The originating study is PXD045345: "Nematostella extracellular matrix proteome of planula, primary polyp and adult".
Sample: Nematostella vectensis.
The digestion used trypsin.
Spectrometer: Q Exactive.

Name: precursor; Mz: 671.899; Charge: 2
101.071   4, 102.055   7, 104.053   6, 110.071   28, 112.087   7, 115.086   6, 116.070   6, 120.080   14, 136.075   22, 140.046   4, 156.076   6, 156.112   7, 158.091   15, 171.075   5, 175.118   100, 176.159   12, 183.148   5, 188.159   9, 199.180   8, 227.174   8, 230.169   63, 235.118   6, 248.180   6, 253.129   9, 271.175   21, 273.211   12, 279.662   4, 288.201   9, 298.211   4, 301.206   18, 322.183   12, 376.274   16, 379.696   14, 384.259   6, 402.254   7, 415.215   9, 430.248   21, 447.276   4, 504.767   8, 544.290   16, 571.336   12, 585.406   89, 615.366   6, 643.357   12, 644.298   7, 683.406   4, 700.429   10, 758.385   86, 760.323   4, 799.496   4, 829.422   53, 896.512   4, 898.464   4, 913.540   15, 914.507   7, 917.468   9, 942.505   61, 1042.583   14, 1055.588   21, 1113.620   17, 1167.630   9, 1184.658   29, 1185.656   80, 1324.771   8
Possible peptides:
1. (tmt)-AENVDALILR (prob. 99%)
Modifications: a TMT 6/10/11-plex tag on the N-terminus; Formula: C56[13C]4H104N15[15N]O18; Calculated mass: 1341.7819 Da; Matched intensity: 64%; Bonds covered: 9 of 9; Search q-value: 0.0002; Protein match: Alpha-mannosidase 2C1 (NEMVEDRAFT_v1g173865, A7SSJ0); Position in protein: 955-964; Organism: Nematostella vectensis
Fragment matches: 102.06 -> immonium E, 112.09 -> immonium R-NH3, 158.09 -> y1-NH3, 175.12 -> y1, 199.18 -> internal-LI-CO, 227.17 -> internal-LI, 230.17 -> tag ion, 271.18 -> y2-NH3, 273.21 -> a1, 288.20 -> y2, 298.21 -> internal-ALI, 301.21 -> b1, 384.26 -> y3-NH3, 402.25 -> a2, 430.25 -> b2, 544.29 -> b3, 585.41 -> y5, 615.37 -> a4, 643.36 -> b4, 683.41 -> y6-NH3, 700.43 -> y6, 758.39 -> b5, 799.50 -> y7, 829.42 -> b6, 896.51 -> y8-NH3, 913.54 -> y8, 914.51 -> a7, 942.51 -> b7, 1042.58 -> y9, 1055.59 -> b8